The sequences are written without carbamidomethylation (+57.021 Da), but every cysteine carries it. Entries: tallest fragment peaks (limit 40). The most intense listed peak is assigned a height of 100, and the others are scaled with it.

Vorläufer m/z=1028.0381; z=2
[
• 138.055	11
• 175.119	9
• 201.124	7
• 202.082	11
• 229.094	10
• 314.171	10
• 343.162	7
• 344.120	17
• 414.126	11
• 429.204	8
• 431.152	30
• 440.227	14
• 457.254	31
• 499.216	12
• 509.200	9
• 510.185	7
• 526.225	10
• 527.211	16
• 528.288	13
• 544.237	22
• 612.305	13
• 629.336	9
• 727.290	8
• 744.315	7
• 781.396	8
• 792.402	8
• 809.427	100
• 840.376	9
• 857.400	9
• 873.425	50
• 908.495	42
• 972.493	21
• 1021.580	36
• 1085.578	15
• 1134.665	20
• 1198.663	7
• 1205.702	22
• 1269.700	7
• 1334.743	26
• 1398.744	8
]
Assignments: 175.119: y1; 201.124: b2; 202.082: SN internal; 229.094: NN internal; 314.171: IEA internal; 343.162: NDI internal; 344.120: NND internal; 431.152: SNND internal; 440.227: y4-NH3; 457.254: y4; 526.225: b5-H2O; 527.211: b5-NH3; 528.288: y5; 544.237: b5; 612.305: y6-NH3; 629.336: y6; 809.427: y8-CH4SO; 840.376: b8-NH3; 857.400: b8; 873.425: y8; 908.495: y9-CH4SO; 972.493: y9; 1021.580: y10-CH4SO; 1085.578: y10; 1134.665: y11-CH4SO; 1198.663: y11; 1205.702: y12-CH4SO; 1269.700: y12; 1334.743: y13-CH4SO; 1398.744: y13
Proposed peptides: {"ISNNDIEALIVPM(+15.99)TAPQGR": "good, 90%"}
Modifications: oxidation on M13
Theoretical neutral mass: 2054.0466 Da
Explained intensity: 87%
Protein: Chemotaxis protein CheX (cheX, F7IW81)
Residues: 125-143
Observed mass: 2054.062 Da
Order not fixed by the main ion series: I1-S2, N3-D5, P12-M13, P16-G18

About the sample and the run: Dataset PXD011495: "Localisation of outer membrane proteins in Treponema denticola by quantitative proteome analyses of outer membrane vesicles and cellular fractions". Taxonomy: Treponema denticola ATCC 35405. Sample details: strain: ATCC 35405. The enzyme used for digestion was trypsin. Acquisition: HCD on Q Exactive.